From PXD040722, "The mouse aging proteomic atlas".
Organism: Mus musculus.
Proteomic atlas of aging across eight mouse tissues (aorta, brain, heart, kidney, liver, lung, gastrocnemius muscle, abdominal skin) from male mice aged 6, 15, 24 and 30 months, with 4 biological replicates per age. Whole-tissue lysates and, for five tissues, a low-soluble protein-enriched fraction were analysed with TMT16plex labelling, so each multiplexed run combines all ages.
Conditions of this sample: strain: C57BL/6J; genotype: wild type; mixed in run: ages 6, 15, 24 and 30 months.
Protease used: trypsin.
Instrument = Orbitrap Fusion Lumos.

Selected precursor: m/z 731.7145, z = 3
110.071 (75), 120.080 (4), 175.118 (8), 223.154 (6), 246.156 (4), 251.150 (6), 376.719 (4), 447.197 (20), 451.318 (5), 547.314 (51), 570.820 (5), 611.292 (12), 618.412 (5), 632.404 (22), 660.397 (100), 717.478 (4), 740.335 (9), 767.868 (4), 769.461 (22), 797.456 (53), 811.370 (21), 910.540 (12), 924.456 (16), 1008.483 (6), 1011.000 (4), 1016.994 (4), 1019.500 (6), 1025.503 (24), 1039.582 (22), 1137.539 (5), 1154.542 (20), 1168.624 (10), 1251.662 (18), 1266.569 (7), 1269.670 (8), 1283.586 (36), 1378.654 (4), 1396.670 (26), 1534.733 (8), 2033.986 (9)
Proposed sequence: [TMTpro]-GANLHLEETLAEFW[Dioxidation]AR (90%)
Share of listed intensity explained: 91%
Bond coverage: 12 of 15
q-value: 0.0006
From protein: Glypican-1 (Gpc1, Q9QZF2)
Position in protein: 154-169
Taxon: Mus musculus
Precursor neutral mass: 2192.122 Da
Assignments: immonium H = 110.071; immonium F = 120.080; y1 = 175.118; int(LH-28) = 223.154; y2 = 246.156; int(LH) = 251.150; y3-17 = 447.197; b3 = 547.314; y4 = 611.292; a4 = 632.404; b4 = 660.397; y5 = 740.335; a5 = 769.461; b5 = 797.456; y6 = 811.370; b6 = 910.540; y7 = 924.456; y8-17 = 1008.483; y8 = 1025.503; b7 = 1039.582; y9 = 1154.542; b8 = 1168.624; b9-18 = 1251.662; y10-17 = 1266.569; b9 = 1269.670; y10 = 1283.586; y11-18 = 1378.654; y11 = 1396.670